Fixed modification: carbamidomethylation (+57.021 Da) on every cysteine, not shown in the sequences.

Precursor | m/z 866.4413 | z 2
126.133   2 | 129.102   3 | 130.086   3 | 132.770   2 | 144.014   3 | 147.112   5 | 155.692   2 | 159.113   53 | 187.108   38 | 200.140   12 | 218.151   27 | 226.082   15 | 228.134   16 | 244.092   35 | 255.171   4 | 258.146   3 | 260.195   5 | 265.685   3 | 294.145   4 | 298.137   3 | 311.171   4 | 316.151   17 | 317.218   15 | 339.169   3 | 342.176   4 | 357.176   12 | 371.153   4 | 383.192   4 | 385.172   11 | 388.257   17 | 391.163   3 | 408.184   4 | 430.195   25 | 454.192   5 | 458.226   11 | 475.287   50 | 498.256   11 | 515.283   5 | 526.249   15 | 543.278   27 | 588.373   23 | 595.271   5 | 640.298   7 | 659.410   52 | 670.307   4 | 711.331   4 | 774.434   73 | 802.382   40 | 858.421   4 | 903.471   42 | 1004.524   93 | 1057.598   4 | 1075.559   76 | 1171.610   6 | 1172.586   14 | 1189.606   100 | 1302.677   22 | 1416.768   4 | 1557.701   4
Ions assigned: y1-H2O = 129.10 | y1-NH3 = 130.09 | y1 = 147.11 | a2 = 159.11 | b2 = 187.11 | y2-H2O = 200.14 | y2 = 218.15 | internal EN-H2O = 226.08 | internal NL = 228.13 | internal EN = 244.09 | internal SAV = 258.15 | b3-H2O = 298.14 | b3 = 316.15 | y3 = 317.22 | internal ENL-H2O = 339.17 | internal NLN = 342.18 | internal ENL = 357.18 | y4 = 388.26 | b4 = 430.20 | y5 = 475.29 | a5 = 515.28 | b5-NH3 = 526.25 | b5 = 543.28 | y6 = 588.37 | b6-NH3 = 640.30 | y7 = 659.41 | b7-NH3 = 711.33 | y8 = 774.43 | y9 = 903.47 | y10 = 1004.52 | y11 = 1075.56 | y12-H2O = 1171.61 | y12-NH3 = 1172.59 | y12 = 1189.61 | y13 = 1302.68
Matches:
#1 SVENLNATEN(deam)AISAVAK 0.99
Theoretical neutral mass: 1730.8687 Da | Precursor error: -0.4 ppm | Bond coverage: 15 of 16 | Measured neutral mass: 1730.868 Da | Residues whose order the peaks leave open: S1-V2

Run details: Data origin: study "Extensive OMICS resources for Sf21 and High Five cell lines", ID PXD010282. Species in the dataset: Spodoptera frugiperda and Trichoplusia ni. The sample: strain: High Five; material: cells; extract: tryptic peptides, high pH reversed-phase prefractionated; method: MaxQuant Andromeda peak list, HCD FTMS. Protease: trypsin. Note that fragments of known charge are reported as if singly charged.